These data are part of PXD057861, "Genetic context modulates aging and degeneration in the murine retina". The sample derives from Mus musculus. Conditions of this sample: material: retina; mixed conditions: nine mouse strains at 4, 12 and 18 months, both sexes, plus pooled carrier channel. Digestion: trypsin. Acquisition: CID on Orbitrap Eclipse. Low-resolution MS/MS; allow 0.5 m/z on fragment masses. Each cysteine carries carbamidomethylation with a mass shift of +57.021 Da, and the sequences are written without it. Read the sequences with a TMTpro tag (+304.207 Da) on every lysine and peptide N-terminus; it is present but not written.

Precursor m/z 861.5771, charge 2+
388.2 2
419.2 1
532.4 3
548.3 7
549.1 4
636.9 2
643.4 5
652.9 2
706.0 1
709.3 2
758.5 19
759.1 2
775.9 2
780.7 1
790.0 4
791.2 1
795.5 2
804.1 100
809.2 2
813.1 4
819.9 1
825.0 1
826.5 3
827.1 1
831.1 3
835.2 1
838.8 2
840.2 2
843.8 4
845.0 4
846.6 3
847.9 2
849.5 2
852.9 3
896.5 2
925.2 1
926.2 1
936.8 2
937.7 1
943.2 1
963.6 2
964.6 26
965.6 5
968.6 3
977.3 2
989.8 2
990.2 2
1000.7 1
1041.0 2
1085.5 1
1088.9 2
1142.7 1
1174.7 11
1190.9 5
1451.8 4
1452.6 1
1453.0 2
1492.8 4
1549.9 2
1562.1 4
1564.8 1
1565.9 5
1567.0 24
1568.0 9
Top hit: GGIKPIPK
Conf.: fairly confident
Modifications: only the fixed ones; Chemical formula: C62[13C]21H143N13[15N]6O18; Error: +0.7 ppm; Matched intensity: 25%; Bond coverage: 3 of 7; From protein: DNA ligase 3 (Lig3, P97386); Taxon: Mus musculus; Observed mass: 1721.140 Da; Order not shown by the fragments: G1-I3, P5-I6, P7-K8
Fragment ions:
ion	m/z
b3	532.4
y2	548.3
y3-H2O	643.4
y4	758.5
b4	964.6
b4 isotope	965.6
b6	1174.7
y5	1190.9